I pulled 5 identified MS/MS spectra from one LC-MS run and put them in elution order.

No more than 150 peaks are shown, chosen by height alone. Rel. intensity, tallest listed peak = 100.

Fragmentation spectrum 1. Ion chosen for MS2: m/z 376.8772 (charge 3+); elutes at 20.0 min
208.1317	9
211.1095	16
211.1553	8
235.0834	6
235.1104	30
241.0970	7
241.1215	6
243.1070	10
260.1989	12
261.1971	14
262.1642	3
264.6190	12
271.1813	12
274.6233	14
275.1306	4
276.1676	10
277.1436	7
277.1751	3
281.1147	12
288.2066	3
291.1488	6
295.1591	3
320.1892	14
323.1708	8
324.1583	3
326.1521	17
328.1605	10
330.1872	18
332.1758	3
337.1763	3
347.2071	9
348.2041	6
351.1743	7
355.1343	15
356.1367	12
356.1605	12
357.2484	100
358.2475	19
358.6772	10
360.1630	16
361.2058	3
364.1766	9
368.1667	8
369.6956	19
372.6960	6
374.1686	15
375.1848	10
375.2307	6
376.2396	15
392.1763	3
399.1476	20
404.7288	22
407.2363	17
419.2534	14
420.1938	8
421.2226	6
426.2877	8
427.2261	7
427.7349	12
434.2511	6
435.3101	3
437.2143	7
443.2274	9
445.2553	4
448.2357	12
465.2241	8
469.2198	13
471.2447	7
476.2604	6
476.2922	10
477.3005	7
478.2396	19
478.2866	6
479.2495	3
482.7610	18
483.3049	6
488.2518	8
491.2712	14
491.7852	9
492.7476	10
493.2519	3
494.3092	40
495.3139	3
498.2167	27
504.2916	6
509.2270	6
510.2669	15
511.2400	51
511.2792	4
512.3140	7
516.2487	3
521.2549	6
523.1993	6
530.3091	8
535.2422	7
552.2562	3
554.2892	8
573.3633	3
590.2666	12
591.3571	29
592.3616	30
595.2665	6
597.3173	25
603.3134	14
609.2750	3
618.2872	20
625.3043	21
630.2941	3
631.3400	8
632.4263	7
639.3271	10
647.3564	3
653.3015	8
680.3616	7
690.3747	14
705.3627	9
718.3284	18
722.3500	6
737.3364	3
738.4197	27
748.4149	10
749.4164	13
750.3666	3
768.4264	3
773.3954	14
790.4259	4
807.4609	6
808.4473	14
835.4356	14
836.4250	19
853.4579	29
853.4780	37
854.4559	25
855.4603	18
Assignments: y3 357.2484 | y4 494.3092 | y5 591.3571 | y7 853.4579 | y6 738.4197 | y7 13C 854.4559 | b5-NH3 618.2872 | y7-NH3 836.4250 | b8-H2O^2 482.7610 | y7 13C2 855.4603 | b3-NH3 374.1686 | y8^2 491.2712 | y7-H2O 835.4356 | y2 260.1989 | b2 276.1676 | y4-H2O 476.2922 | y7^2 427.2261 | internal PHPL 445.2553 | y6-NH3^2 361.2058 | y4 13C 495.3139
Putative IDs:
1. FKDFPHPLK - 99%

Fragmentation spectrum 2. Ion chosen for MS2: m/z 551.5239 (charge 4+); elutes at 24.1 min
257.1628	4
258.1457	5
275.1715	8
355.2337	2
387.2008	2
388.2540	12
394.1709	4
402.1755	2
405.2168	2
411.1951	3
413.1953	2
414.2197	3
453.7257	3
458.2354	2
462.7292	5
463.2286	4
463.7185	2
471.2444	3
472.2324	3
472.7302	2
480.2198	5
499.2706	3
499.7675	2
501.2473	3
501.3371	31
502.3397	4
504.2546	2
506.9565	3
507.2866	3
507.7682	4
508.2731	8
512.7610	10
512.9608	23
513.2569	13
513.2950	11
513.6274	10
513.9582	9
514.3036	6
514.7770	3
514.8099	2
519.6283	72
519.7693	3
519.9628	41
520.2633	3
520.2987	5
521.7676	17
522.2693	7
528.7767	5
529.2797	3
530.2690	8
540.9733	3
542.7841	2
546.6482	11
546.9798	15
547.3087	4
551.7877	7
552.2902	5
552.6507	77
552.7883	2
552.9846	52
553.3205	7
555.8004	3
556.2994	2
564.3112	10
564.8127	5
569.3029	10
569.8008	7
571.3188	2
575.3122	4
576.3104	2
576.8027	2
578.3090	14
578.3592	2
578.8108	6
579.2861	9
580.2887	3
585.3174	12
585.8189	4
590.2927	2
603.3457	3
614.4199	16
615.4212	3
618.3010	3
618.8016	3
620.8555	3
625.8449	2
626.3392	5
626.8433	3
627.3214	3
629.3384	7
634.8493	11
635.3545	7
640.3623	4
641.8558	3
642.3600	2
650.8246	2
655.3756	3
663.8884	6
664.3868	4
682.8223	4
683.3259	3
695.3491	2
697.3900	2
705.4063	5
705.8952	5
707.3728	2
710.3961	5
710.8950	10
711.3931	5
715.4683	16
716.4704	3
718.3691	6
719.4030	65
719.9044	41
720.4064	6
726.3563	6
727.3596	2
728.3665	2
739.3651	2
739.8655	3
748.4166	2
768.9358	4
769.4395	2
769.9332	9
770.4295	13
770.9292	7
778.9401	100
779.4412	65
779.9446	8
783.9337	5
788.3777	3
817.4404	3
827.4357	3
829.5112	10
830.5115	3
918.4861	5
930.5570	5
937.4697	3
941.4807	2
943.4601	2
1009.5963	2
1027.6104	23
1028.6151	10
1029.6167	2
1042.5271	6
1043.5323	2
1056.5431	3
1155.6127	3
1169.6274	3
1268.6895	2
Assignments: b9^2 513.2569 | y8^2 512.7610 | b5 579.2861 | b6 726.3563 | b4 480.2198 | y12^2 682.8223 | y11^2 13C 618.8016 | y6 788.3777 | b5 13C 580.2887 | y12^2 13C 683.3259 | y13^2 13C 739.8655 | y11^2 618.3010 | y13-CH4SO^2 707.3728 | b6 13C 727.3596 | b11^2 590.2927 | b9-H2O^2 504.2546 | y12-CH4SO^2 650.8246 | y13^2 739.3651
Putative IDs:
1. HDVQVFIEGPGHVPM(ox)HM(ox)IK - 90%

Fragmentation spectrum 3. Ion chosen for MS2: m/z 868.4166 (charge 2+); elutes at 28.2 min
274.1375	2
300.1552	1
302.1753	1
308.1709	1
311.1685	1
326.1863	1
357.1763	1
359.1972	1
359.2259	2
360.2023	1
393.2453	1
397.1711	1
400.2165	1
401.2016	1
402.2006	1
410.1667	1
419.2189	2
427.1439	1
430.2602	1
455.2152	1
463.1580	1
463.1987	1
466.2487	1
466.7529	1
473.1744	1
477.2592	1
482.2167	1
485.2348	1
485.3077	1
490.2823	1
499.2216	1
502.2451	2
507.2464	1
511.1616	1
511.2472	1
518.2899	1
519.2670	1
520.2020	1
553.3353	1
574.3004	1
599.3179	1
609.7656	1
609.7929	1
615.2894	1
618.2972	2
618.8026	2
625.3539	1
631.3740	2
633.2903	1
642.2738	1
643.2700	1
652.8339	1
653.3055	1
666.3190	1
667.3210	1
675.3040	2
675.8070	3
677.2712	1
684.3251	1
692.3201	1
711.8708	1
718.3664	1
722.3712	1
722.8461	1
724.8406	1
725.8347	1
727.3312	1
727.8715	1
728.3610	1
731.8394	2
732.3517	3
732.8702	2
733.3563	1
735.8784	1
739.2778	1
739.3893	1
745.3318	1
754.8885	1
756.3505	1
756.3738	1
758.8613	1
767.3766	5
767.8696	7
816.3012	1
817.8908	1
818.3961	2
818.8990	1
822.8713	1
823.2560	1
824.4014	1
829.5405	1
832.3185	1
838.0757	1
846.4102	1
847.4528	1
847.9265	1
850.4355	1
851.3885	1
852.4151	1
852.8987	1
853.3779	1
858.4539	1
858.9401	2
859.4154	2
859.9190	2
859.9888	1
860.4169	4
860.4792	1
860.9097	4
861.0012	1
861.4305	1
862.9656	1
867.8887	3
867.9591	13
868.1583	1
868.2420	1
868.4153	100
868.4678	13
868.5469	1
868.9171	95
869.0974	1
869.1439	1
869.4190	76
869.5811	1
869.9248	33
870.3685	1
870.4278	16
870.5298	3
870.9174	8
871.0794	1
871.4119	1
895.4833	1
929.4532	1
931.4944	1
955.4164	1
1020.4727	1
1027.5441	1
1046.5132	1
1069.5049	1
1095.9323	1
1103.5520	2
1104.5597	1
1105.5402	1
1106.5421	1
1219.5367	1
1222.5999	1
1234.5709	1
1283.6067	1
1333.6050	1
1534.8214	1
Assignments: precursor^2 868.4153 | precursor^2 13C 868.9171 | precursor^2 13C2 869.4190 | precursor^2 13C3 869.9248 | y14^2 767.3766 | precursor-NH3^2 13C 860.4169 | y12^2 13C 675.8070 | b5 502.2451 | y13^2 731.8394 | y6 631.3740 | precursor-NH3^2 859.9190 | y4 419.2189 | y10 1103.5520 | y12^2 675.3040 | precursor-H2O^2 859.4154 | b3 274.1375 | y14-NH3^2 758.8613 | y9 1046.5132 | b6 633.2903 | y15^2 817.8908 | internal AID 300.1552 | y13-H2O^2 722.8461 | b6-H2O 615.2894 | b11^2 609.7656 | y5 518.2899 | y8 931.4944 | internal TAID 401.2016 | y8^2 466.2487 | y10 13C 1104.5597 | y11 1234.5709 | internal GDHY 473.1744
Putative IDs:
1. TTAIDMGDHYLVNGTK - 99%

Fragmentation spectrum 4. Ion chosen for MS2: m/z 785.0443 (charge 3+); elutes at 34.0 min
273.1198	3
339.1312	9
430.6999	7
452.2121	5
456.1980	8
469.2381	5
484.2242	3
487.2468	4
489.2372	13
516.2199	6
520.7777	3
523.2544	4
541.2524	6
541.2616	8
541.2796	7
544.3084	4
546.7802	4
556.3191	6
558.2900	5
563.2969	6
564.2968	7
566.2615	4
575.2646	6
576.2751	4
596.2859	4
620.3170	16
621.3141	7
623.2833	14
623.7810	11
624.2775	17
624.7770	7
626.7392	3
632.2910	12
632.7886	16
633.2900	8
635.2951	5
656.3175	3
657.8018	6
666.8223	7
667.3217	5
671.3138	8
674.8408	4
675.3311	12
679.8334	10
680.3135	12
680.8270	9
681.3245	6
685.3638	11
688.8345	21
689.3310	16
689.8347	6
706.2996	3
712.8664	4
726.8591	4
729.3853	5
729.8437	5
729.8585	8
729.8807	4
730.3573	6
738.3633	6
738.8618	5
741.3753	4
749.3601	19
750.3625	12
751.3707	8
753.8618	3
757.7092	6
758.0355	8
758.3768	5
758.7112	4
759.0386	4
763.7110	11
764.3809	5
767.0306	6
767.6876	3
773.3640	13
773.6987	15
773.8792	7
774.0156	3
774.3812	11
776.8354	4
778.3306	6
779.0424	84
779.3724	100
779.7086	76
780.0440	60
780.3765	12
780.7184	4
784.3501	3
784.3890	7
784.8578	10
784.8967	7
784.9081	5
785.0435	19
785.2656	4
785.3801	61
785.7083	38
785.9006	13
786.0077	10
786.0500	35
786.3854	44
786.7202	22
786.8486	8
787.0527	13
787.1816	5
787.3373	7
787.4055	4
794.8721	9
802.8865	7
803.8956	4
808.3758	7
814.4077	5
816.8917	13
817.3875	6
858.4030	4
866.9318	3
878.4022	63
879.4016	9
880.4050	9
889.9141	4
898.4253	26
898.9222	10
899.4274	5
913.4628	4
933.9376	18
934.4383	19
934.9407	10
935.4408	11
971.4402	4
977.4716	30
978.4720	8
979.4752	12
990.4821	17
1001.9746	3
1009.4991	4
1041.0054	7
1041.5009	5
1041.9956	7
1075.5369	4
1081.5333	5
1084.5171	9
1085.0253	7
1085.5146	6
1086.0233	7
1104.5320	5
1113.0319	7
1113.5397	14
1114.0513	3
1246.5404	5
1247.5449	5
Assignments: precursor-H2O^3 13C 779.3724 | precursor-H2O^3 779.0424 | precursor-H2O^3 13C2 779.7086 | y7 878.4022 | precursor-H2O^3 13C3 780.0440 | y8 977.4716 | y15^2 898.4253 | b13^2 688.8345 | y16^2 13C 934.4383 | precursor^3 785.0435 | y6 749.3601 | y16^2 933.9376 | y17^2 990.4821 | b12-H2O^2 13C2 624.2775 | b12^2 13C 632.7886 | b13^2 13C 689.3310 | y5 620.3170 | y20^2 13C 1113.5397 | b12-H2O^2 623.2833 | y14^2 816.8917 | y13^2 773.3640 | y8^2 489.2372 | b13-NH3^2 680.3135 | b12^2 632.2910 | y6 13C 750.3625 | b12-H2O^2 13C 623.7810 | y6-CH4SO 685.3638 | precursor-CH4SO^3 763.7110 | y16^2 13C3 935.4408 | y15^2 13C 898.9222 | y16^2 13C2 934.9407 | b13-H2O^2 679.8334 | y7 13C 879.4016 | y19^2 1084.5171 | y7 13C2 880.4050 | b14-NH3^2 729.8585 | y6 13C2 751.3707 | y8 13C 978.4720 | b6-NH3 541.2616 | b12^2 13C2 633.2900 | internal HGFN 456.1980 | y20^2 1113.0319 | y18^2 1041.0054 | y19^2 13C 1085.0253 | y18^2 13C2 1041.9956 | y14-CH4SO^2 784.8967 | y7-H2O^2 430.6999 | b8 808.3758 | b12-H2O^2 13C3 624.7770 | b15^2 802.8865 | b11^2 575.2646 | y5-CH4SO 556.3191 | b14-NH3^2 13C 730.3573 | y4 563.2969 | b13^2 13C2 689.8347 | b14^2 738.3633 | y14^2 13C 817.3875 | y15^2 13C2 899.4274 | b6 558.2900 | b5-H2O 469.2381 | b14^2 13C 738.8618 | y13-H2O^2 764.3809 | b12-NH3 1246.5404 | y18^2 13C 1041.5009 | y20-NH3^2 1104.5320 | y7-CH4SO 814.4077 | b12-NH3 13C 1247.5449 | b16-H2O^2 858.4030 | y13-CH4SO^2 741.3753 | b11-H2O^2 566.2615 | y15-NH3^2 889.9141 | b5 487.2468 | b3 273.1198
Putative IDs:
1. QGSTLAYSHGFNIVEEGM(ox)QIR - 99%

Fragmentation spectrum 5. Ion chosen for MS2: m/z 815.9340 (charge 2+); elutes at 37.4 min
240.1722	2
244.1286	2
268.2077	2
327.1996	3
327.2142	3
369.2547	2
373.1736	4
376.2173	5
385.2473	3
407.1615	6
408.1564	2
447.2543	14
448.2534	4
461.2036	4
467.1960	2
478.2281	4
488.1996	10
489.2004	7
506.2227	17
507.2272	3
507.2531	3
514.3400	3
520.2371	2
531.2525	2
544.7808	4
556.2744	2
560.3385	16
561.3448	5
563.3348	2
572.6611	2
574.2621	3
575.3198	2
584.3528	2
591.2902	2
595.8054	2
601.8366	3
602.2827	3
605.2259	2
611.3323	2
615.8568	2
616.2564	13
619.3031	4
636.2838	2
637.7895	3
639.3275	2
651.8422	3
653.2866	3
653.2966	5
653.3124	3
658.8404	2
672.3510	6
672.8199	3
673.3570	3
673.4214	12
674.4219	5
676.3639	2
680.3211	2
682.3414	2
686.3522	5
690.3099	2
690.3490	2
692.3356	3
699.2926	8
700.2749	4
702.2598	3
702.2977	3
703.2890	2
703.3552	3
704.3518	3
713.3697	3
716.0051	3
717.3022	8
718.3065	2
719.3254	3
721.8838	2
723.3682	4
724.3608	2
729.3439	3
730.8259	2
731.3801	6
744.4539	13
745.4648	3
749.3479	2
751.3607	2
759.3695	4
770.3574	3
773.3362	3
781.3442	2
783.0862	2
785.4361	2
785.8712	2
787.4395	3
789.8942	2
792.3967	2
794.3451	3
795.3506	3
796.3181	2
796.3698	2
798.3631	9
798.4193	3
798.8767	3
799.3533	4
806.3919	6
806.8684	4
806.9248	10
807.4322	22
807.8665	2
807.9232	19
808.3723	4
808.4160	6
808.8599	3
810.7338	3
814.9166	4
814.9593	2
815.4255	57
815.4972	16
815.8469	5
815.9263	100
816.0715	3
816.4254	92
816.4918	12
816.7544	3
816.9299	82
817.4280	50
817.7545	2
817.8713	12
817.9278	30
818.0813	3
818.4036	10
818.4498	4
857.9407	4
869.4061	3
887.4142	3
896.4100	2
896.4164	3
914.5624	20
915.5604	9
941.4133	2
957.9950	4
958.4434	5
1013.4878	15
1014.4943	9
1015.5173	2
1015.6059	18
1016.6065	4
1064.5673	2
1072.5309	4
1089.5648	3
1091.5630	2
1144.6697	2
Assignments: y9 914.5624 | y10 1015.6059 | y5 560.3385 | y4 447.2543 | y7 744.4539 | b6 616.2564 | y6 673.4214 | precursor-H2O^2 806.9248 | b5 488.1996 | y9 13C 915.5604 | b8-H2O 798.3631 | b7 717.3022 | b7-H2O 699.2926 | b5 13C 489.2004 | y5 13C 561.3448 | y6 13C 674.4219 | y3 376.2173 | b10 958.4434 | b4 373.1736 | y4 13C 448.2534 | b7-NH3 700.2749 | y10 13C 1016.6065 | b8-NH3 799.3533 | b9-H2O 869.4061 | b9 887.4142 | y14-H2O^2 721.8838 | b10-NH3 941.4133 | y11-H2O^2 563.3348 | b7 13C 718.3065
Putative IDs:
1. GLDSDQTVAAIIATQK - 99%

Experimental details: Biological source: Flavobacterium sp. F52. Sample details: material: whole cells; medium: minimal A medium with glucose. For digestion, trypsin was used. Spectra from Orbitrap Fusion.